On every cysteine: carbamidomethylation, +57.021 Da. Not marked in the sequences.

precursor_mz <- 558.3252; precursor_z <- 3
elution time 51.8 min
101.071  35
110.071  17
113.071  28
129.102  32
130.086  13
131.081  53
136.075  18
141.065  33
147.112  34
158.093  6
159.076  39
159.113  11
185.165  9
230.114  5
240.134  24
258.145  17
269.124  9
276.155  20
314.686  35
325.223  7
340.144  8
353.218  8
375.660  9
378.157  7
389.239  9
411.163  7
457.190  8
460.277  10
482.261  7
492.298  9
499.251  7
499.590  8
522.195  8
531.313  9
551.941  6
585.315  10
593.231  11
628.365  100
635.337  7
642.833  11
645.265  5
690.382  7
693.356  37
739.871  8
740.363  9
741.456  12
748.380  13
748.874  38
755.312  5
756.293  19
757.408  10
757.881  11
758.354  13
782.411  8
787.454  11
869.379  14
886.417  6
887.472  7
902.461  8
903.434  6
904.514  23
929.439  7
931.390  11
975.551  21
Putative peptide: VALKYDPVN[+0.9840]KVNAIK [0.15]; alternatively VALKYDPVNKVN[+0.9840]AIK [0.10]
Assigned peaks (top candidate): [(147.11, "y1"), (787.45, "y7"), (492.30, "y9^2+"), (690.38, "b6"), (129.10, "y1-H2O"), (130.09, "y1-NH3"), (136.08, "immonium Y")]

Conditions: Protein cleavage by trypsin. Which instrument and fragmentation? Orbitrap Exploris 480 and HCD.